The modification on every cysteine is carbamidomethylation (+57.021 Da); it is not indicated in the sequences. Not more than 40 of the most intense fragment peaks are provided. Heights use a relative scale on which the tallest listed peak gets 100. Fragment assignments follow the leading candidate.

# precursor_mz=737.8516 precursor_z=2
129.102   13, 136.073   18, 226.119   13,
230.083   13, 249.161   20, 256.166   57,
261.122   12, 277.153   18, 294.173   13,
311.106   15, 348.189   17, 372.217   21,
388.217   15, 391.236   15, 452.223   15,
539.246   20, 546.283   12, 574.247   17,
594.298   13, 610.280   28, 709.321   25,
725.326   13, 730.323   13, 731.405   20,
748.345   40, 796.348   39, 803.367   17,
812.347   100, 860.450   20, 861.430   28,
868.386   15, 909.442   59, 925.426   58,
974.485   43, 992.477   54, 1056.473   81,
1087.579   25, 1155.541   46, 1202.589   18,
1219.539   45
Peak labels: y4 = 452.223 | y5 = 539.246 | y6 = 610.280 | y7 = 725.326 | y8 = 812.347 | y9 = 925.426 | y10 = 1056.473 | y11 = 1219.539 | b3 = 256.166 | y1-18 = 129.102 | y4-64 = 388.217 | y8-64 = 748.345 | y9-64 = 861.430 | y10-64 = 992.477 | y11-64 = 1155.541
Candidate: AALYMISDASGTM(+15.99)K (very strong)
Calculated monoisotopic mass: 1473.6844 Da
Explained intensity: 55%
Bonds covered: 8 of 13
Neutral mass: 1473.689 Da
Stretches of unproven order: A1-L3, G11-K14

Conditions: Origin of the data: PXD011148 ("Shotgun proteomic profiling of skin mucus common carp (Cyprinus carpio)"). The sample was obtained from Cyprinus carpio. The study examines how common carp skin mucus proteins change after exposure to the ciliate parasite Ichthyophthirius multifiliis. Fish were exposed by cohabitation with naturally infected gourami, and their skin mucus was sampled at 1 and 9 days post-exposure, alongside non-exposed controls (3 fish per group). Recorded for this sample: material: skin mucus; treatment: non-exposed control; group: non-exposed control. Peptides were produced with trypsin as the protease. Recorded on TripleTOF 5600.